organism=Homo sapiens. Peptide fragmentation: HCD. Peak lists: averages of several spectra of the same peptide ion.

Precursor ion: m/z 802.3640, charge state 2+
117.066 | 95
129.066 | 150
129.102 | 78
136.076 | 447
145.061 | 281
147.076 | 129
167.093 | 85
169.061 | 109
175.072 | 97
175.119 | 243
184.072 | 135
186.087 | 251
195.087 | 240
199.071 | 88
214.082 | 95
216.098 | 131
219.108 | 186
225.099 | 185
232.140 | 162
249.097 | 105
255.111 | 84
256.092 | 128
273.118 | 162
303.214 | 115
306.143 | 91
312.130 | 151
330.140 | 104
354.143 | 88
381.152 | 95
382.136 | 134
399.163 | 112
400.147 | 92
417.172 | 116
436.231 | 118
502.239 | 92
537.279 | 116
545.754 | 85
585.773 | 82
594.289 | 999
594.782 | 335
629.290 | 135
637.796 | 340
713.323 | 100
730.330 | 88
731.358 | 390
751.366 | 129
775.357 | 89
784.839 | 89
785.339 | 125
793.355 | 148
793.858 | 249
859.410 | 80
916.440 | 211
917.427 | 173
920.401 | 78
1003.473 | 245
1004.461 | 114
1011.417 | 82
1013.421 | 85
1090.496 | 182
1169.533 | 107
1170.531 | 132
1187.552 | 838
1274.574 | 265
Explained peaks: 175.119: y1, 232.140: y2, 436.231: y4, 537.279: y5, 731.358: y7, 859.410: y8, 916.440: y9, 1003.473: y10, 502.239: y10^2, 1090.496: y11, 545.754: y11^2, 1187.552: y12, 1274.574: y13, 637.796: y13^2, 730.330: y15^2, 145.061: b2, 330.140: b4, 417.172: b5, 1169.533: y12-H2O, 1170.531: y12-NH3, 585.773: y12-NH3^2, 629.290: y13-NH3^2, 184.072: b3-H2O, 312.130: b4-H2O, 399.163: b5-H2O, 400.147: b5-NH3, 117.066: a2, 793.355: prec-H2O^2, 793.858: prec-NH3^2, 147.076: internal SS-CO, 167.093: internal HG-CO, 175.072: internal SS, 186.087: internal GQ, 195.087: internal HG, 216.098: internal QS, 255.111: internal SGQ-H2O, 273.118: internal SGQ, 306.143: internal TGF, 917.427: y9+i, 1004.461: y10+i
Assignment: GSGQSPSSGQHGTGFGR - 0.99
Molecular formula: C64H98N24O25
Monoisotopic mass: 1602.7135 Da
Intensity explained: 63%